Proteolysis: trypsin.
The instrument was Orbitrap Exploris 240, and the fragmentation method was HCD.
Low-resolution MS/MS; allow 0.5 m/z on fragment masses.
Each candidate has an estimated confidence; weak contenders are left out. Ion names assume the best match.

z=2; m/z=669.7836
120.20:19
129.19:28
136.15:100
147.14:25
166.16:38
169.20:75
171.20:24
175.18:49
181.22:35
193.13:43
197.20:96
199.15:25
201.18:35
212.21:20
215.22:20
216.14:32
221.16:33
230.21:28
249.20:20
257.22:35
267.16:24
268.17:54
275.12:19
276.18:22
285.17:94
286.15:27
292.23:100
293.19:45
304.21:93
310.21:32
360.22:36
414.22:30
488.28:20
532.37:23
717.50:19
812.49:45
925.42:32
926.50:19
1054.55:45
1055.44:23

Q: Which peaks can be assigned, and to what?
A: 175.18 (y1), 304.21 (y2), 532.37 (y4), 925.42 (y7), 1054.55 (y8), 285.17 (b2), 414.22 (b3), 267.16 (b2-H2O), 257.22 (a2), 136.15 (Y immonium), 926.50 (y7 13C), 1055.44 (y8 13C)

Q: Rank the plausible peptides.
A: FHEYDDLDER
Match probability: 0.99
Next best: none

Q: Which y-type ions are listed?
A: y1, y2, y4, y7 and y8.

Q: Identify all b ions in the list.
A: b2 and b3.

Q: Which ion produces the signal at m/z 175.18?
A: Peak at m/z 175.18, assigned y1: the last residue (R), charge 1+.

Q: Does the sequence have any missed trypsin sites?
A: None present.